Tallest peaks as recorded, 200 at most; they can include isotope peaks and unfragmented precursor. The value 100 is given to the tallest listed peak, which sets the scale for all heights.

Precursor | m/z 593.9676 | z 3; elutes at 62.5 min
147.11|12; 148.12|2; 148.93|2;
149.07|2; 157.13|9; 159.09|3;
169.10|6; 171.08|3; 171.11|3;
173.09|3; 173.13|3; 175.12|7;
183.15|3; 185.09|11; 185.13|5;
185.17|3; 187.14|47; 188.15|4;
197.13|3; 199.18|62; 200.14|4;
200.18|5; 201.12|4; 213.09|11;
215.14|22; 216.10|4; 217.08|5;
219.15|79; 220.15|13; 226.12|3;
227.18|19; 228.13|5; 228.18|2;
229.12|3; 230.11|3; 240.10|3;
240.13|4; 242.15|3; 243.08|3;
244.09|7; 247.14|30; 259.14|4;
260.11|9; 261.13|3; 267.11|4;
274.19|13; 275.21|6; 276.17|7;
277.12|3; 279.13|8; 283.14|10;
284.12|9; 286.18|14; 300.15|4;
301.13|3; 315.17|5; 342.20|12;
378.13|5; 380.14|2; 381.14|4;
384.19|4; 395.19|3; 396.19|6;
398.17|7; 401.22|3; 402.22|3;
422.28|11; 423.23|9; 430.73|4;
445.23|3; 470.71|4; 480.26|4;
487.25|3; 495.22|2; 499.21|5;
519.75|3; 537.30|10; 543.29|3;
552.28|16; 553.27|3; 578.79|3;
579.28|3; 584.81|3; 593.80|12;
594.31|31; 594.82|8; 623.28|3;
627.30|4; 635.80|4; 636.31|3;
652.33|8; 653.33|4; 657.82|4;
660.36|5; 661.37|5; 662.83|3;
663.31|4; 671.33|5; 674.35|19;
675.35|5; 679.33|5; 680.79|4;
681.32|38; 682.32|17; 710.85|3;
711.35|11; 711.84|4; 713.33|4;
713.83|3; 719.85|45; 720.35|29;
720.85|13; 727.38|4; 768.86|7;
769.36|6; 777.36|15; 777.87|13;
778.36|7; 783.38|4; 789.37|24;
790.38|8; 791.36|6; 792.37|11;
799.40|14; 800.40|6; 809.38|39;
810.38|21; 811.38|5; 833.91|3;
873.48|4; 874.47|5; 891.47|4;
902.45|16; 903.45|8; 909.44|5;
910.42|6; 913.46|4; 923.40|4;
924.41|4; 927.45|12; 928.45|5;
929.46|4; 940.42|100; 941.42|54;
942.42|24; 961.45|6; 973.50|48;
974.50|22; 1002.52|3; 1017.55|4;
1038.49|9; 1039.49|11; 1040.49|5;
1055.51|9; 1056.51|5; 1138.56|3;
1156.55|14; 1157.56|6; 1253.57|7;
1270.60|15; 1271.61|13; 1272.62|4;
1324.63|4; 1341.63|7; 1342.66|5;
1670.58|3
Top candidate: LLDPANTQQFDDFKK (99%)
PTMs: none | Share of listed intensity explained: 31% | Protein: GATOR2 complex protein WDR59 (WDR59, Q6PJI9) | Location: 850-864 | Taxon: Homo sapiens | Order not shown by the fragments: none
Ions assigned: 147.11 = y1; 275.21 = y2; 422.28 = y3; 537.30 = y4; 652.33 = y5; 799.40 = y6; 927.45 = y7; 1055.51 = y8; 1156.55 = y9; 1270.60 = y10; 635.80 = y10^2; 1341.63 = y11; 671.33 = y11^2; 719.85 = y12^2; 777.36 = y13^2; 833.91 = y14^2; 227.18 = b2; 342.20 = b3; 909.44 = y7-18; 910.42 = y7-17; 1038.49 = y8-17; 519.75 = y8-17^2; 1138.56 = y9-18; 1253.57 = y10-17; 627.30 = y10-17^2; 1324.63 = y11-17; 710.85 = y12-18^2; 711.35 = y12-17^2; 768.86 = y13-17^2; 199.18 = a2; 283.14 = internal PAN; 284.12 = internal DPA; 378.13 = internal FDD; 384.19 = internal PANT; 398.17 = internal DPAN; 148.12 = y1 M+1; 200.18 = a2 M+1; 228.18 = b2 M+1; 711.84 = y12-17^2 M+1; 720.35 = y12^2 M+1; 720.85 = y12^2 M+2; 769.36 = y13-17^2 M+1; 777.87 = y13^2 M+1; 800.40 = y6 M+1; 1039.49 = y8-17 M+1; 1040.49 = y8-17 M+2; 1056.51 = y8 M+1; 1157.56 = y9 M+1; 1271.61 = y10 M+1; 1272.62 = y10 M+2

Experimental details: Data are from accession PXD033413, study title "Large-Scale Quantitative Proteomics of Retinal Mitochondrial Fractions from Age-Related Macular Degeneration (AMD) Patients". The sample originates from Homo sapiens. Sample details: material: retinal pigment epithelium, organelle-enriched fraction; clinical group: no AMD (Minnesota Grading System stage 1). The peptides result from digestion with trypsin. Analysis was carried out on Orbitrap Fusion Lumos.